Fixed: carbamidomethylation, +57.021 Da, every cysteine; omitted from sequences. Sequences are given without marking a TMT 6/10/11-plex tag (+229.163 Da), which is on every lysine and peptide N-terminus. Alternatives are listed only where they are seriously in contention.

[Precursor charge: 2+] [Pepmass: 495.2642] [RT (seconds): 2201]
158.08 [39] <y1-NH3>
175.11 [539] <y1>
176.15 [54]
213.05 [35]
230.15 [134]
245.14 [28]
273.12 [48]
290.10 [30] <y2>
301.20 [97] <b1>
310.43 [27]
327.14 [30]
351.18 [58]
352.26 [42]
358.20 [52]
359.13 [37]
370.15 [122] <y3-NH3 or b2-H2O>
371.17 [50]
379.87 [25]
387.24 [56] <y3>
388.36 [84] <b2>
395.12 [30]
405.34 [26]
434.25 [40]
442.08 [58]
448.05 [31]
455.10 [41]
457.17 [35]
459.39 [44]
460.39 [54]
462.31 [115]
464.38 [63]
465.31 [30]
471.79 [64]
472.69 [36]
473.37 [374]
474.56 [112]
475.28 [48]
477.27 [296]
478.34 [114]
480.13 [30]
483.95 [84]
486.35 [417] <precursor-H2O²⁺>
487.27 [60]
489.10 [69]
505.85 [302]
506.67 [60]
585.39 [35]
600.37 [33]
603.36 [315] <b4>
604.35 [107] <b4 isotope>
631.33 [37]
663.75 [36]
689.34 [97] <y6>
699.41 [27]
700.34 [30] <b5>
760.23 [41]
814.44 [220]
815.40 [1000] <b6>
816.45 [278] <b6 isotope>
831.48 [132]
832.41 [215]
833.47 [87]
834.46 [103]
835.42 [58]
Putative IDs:
- ASTNPDR (0.98)
Chemical formula: C37[13C]4H69N12[15N]O15
Calculated monoisotopic mass: 988.5141 Da
Intensity explained: 45%
Cleavages seen: 5 of 6
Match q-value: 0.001
From protein: Nucleolar GTP-binding protein 2 (GNL2, Q13823)
Protein positions: 17-23
Species: Homo sapiens
Measured neutral mass: 988.514 Da
Residues whose order the peaks leave open: T3-N4

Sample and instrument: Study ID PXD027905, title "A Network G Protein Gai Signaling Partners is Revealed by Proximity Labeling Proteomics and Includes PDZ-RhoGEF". The material is from Homo sapiens. The peptides result from digestion with trypsin. MS2 spectra: CID, acquired on Orbitrap Fusion. MS2 resolution: low (0.5 m/z tolerance).